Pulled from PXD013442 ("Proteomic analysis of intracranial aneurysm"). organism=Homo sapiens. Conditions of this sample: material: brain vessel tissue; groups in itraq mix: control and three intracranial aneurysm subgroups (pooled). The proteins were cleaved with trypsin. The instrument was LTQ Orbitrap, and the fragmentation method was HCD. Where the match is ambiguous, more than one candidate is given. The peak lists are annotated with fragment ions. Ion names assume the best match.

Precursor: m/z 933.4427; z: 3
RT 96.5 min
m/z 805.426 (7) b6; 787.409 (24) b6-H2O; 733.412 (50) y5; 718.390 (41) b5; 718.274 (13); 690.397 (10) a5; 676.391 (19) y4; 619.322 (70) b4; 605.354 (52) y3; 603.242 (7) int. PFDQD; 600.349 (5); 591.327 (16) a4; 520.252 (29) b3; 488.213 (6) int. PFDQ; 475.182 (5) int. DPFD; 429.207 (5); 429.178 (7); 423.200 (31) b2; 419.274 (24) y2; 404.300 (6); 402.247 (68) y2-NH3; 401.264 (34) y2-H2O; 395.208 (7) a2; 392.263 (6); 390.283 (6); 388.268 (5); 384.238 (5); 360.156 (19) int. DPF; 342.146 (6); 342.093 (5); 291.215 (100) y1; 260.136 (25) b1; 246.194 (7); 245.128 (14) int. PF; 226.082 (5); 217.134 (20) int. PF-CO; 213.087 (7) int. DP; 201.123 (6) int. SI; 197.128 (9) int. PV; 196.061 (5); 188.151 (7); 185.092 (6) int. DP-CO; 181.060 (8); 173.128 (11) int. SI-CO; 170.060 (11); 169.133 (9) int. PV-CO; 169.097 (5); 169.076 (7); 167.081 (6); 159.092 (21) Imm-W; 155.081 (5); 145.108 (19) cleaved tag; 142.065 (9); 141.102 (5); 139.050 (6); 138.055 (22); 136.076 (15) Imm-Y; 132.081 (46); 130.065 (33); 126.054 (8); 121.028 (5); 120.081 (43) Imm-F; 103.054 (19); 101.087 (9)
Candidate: (+144.10)-DYPVVSIEDPFDQDDWGAWQK(+144.10)
Posterior probability: 99%
Next best: none found
Modified residues: an iTRAQ 4-plex tag on the N-terminus and an iTRAQ 4-plex tag on K21 | Molecular formula: C123[13C]6H180N28[15N]2O40 | Calculated mass: 2797.3115 Da | Share of listed intensity explained: 74% | Cleavages seen: 11 of 20 | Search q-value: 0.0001 | Order not fixed by the main ion series: I7-W16